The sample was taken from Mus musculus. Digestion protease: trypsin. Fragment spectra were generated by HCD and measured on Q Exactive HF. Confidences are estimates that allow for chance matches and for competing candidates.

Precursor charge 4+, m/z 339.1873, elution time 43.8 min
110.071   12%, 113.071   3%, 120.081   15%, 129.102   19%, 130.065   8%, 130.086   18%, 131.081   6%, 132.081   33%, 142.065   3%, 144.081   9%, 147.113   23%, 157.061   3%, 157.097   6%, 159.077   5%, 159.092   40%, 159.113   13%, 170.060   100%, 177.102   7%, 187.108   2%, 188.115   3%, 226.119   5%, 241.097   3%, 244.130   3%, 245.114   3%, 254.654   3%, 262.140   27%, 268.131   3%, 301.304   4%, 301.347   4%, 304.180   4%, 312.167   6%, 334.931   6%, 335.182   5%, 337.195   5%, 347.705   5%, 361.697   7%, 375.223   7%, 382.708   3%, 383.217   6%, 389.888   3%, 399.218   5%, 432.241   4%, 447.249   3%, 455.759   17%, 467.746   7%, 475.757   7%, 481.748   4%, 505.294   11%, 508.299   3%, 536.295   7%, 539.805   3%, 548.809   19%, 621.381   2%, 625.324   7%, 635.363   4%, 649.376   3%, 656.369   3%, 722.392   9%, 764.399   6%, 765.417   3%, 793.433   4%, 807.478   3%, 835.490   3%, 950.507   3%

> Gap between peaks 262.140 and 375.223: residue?
The distance between the peaks is 113.083, which fits the residue mass of leucine or isoleucine (L/I), 113.084.

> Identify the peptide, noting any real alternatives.
WASVLREHIDK (99%)

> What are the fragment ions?
110.07 immonium H; 129.10 y(1)-H2O; 130.09 y(1)-NH3; 147.11 y(1); 159.09 immonium W; 188.12 y(3)++; 244.13 y(2)-H2O; 245.11 y(2)-NH3; 262.14 y(2); 334.93 parent-NH3++++; 335.18 parent-NH3++++ isotope; 337.20 y(8)+++; 375.22 y(3); 389.89 y(10)+++; 399.22 y(6)++; 447.25 y(7)-NH3++; 455.76 y(7)++; 481.75 b(8)-NH3++; 505.29 y(8)++; 536.30 internal LREH; 539.81 y(9)-H2O++; 548.81 y(9)++